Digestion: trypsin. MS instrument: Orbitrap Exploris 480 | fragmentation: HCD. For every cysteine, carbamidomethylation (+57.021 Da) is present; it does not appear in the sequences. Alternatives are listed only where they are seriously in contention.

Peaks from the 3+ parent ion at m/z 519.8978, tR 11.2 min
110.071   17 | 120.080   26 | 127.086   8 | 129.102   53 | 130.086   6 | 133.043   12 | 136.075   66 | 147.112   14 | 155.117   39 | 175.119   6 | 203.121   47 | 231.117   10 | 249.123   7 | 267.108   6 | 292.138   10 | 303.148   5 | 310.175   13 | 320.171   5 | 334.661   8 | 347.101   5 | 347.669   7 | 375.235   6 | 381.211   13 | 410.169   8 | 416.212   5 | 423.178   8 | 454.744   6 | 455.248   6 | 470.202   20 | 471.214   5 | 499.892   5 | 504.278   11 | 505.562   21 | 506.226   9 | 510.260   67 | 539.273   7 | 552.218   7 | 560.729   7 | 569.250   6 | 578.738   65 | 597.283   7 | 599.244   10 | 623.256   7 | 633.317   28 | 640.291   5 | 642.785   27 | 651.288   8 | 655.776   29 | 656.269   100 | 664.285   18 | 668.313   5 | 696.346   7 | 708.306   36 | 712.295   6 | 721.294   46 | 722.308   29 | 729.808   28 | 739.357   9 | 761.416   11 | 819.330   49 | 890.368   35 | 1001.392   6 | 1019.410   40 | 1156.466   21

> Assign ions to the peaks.
147.11  y1 +K
310.18  y2 +Y
470.20  y3 +C
599.24  y4 +E
656.27  y5 +G
819.33  y6 +Y
410.17  y6^2
890.37  y7 +A
1019.41  y8 +E
1156.47  y9 +H
578.74  y9^2
664.29  y10^2 +K[Carbamyl]
729.81  y11^2 +M
231.12  b2 +VM
539.27  b4 +K[Carbamyl]H
668.31  b5 +E
334.66  b5^2
739.36  b6 +A
129.10  y1-H2O
130.09  y1-NH3
1001.39  y8-H2O
655.78  y10-NH3^2
721.29  y11-NH3^2
651.29  b5-NH3
471.21  b8-H2O^2
203.12  a2
267.11  int(HE)
303.15  int(MK[Carbamyl])
347.10  int(GEC)
569.25  int(MK[Carbamyl]HE)
110.07  immonium H
133.04  immonium C(cam)
136.08  immonium Y

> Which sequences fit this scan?
VMK[Carbamyl]HEAYGECYK
Match confidence: 85%
Close rivals: [Carbamyl]-VMKHEAYGECYK (5%)
Same sequence; the site is what is uncertain.

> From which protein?
Collagen alpha-2(VI) chain (COL6A2, P12110), residues 237 to 248.